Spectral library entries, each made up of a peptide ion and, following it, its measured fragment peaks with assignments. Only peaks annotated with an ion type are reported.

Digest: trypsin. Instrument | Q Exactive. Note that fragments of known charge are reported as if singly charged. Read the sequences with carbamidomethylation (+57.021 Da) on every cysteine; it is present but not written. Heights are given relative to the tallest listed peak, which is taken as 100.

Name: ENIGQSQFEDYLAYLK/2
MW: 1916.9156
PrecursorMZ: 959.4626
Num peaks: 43
101.071 18 Imm-Q
102.055 11 a1
120.080 28 Imm-F
129.102 30 y1-H2O
130.086 20 y1-NH3
136.075 37 Imm-Y
143.117 5 internal-IG-CO
147.112 46 y1
157.133 3 internal-LA-CO
171.113 7 internal-IG
185.128 5 internal-LA
186.087 18 internal-GQ
200.139 9 internal-NI-CO
207.112 2 internal-AY-CO
216.097 24 a2
226.081 62 b2-H2O
227.065 9 b2-NH3
228.133 7 internal-NI
235.107 8 internal-AY
242.185 4 y2-H2O
244.092 100 b2
260.196 28 y2
299.171 13 internal-IGQ
339.165 27 b3-H2O
357.175 21 b3
363.166 5 internal-SQF
396.185 23 b4-H2O
413.213 5 internal-NIGQ
414.198 4 b4
423.259 29 y3
494.294 33 y4
524.248 2 b5-H2O
525.230 5 b5-NH3
607.375 9 y5
611.278 6 b6-H2O
612.266 3 b6-NH3
770.440 14 y6
885.464 11 y7
1014.494 7 y8
1161.578 12 y9
1272.593 5 y10-NH3
1289.617 4 y10
1376.646 18 y11
Assignment confidence: 99%

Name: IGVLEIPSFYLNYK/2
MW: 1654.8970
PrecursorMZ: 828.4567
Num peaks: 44
120.081 32 Imm-F
129.102 22 y1-H2O
130.086 6 y1-NH3
136.076 23 Imm-Y
143.118 3 a2
147.113 10 y1
157.097 8 internal-GV
167.081 7 internal-PS-H2O
171.112 30 b2
183.149 6 internal-IP-CO
185.092 8 internal-PS
185.164 11 internal-VL-CO
211.143 2 internal-IP
213.160 9 internal-VL
215.138 12 internal-LE-CO
225.124 3 internal-LE-H2O
228.134 3 internal-LN
242.185 4 a3
243.133 48 internal-LE
270.181 68 b3
310.176 9 y2
314.149 12 internal-PSF-H2O
332.159 12 internal-PSF
355.270 7 a4
356.217 18 internal-LEI
383.265 8 b4
399.223 46 internal-GVLE
407.191 5 y3-NH3
424.220 22 y3
484.312 21 a5
494.295 9 b5-H2O
495.223 15 internal-PSFY
512.308 27 b5
516.265 4 y8 2+
520.276 3 y4-NH3
537.302 13 y4
608.304 7 internal-PSFYL
700.364 8 y5
722.349 3 internal-PSFYLN
847.431 4 y6
934.461 7 y7
1031.518 100 y8
1144.600 9 y9
1273.636 5 y10
Assignment confidence: 99%

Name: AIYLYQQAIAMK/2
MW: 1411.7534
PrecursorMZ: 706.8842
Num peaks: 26
101.071 5 Imm-Q
104.053 3 Imm-M
129.102 15 y1-H2O
130.086 12 y1-NH3
136.076 100 Imm-Y
147.113 20 y1
157.133 57 a2
185.128 38 b2
200.103 2 internal-QA
249.160 28 internal-IY-CO
277.153 18 internal-IY
292.128 7 internal-YQ
313.187 2 internal-QAI
348.190 39 b3
440.219 1 internal-YLY
461.274 2 b4
462.276 7 y4
491.222 3 internal-YQQA
533.306 7 y5
644.339 5 y6-NH3
661.370 6 y6
772.400 6 y7-NH3
789.431 6 y7
935.471 3 y8-NH3
952.493 21 y8
1065.580 6 y9
Assignment confidence: 99%

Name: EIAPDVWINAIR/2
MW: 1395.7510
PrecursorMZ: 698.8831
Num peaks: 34
102.055 4 a1
141.102 8 internal-AP-CO
158.092 3 y1-NH3
159.091 12 Imm-W
169.097 5 internal-AP
175.118 25 y1
185.091 15 internal-PD-CO
186.086 3 internal-NA
213.086 92 internal-PD
215.138 98 a2
225.122 14 b2-H2O
228.133 3 internal-IN
243.133 41 b2
284.123 13 internal-APD
288.202 6 y2
296.160 5 b3-H2O
299.170 10 internal-INA
312.154 35 internal-PDV
359.239 6 y3
383.191 5 internal-APDV
399.237 7 internal-VWI
456.253 5 y4-NH3
473.281 34 y4
485.248 2 internal-WINA
498.232 10 internal-PDVW
508.238 3 b5-H2O
586.365 50 y5
611.315 3 internal-PDVWI
755.413 4 y6-NH3
772.443 100 y6
871.509 48 y7
986.537 37 y8
1083.591 98 y9
1154.623 24 y10
Assignment confidence: 99%

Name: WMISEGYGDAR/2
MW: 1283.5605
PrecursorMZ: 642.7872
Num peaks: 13
136.075 11 Imm-Y
158.093 4 y1-NH3
159.091 70 Imm-W
175.118 18 y1
246.155 100 y2
290.131 75 a2
318.126 50 b2
431.212 6 b3
638.284 49 y6
767.326 9 y7
854.363 66 y8
967.444 71 y9
1098.476 12 y10
Assignment confidence: 99%